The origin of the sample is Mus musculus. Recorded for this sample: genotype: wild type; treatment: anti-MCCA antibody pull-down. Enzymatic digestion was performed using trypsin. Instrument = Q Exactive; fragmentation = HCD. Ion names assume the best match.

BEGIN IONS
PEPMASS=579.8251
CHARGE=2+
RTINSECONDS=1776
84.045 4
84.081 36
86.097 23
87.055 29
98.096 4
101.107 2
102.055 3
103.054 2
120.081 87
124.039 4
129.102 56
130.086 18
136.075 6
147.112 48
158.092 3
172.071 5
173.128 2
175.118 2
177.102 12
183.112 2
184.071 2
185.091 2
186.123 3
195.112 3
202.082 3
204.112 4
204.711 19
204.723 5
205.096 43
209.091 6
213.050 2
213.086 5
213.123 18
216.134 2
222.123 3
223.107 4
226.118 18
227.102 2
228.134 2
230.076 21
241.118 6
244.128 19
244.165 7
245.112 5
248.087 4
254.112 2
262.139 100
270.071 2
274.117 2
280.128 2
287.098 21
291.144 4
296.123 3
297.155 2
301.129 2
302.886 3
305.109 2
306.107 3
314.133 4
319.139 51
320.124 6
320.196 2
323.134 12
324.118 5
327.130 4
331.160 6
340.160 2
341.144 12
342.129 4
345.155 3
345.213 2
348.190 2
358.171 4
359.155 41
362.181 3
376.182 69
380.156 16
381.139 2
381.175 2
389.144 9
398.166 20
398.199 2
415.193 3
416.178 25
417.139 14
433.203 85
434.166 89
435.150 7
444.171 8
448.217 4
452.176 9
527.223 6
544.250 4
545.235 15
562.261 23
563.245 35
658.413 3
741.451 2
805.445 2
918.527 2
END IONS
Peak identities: 147.112 is y1 | 244.165 is y2 | 345.213 is y3 | 658.413 is y6 | 805.445 is y7 | 918.527 is y8 | 241.118 is b2 | 129.102 is y1-18 | 130.086 is y1-17 | 741.451 is y7-64 | 223.107 is b2-18 | 213.123 is a2 | 84.081 is Imm-K-17 | 86.097 is Imm-L/I | 101.107 is Imm-K
Call: [Delta:H(2)C(2)]-DVLM[Oxidation]ISLTPK [very weak, 35%]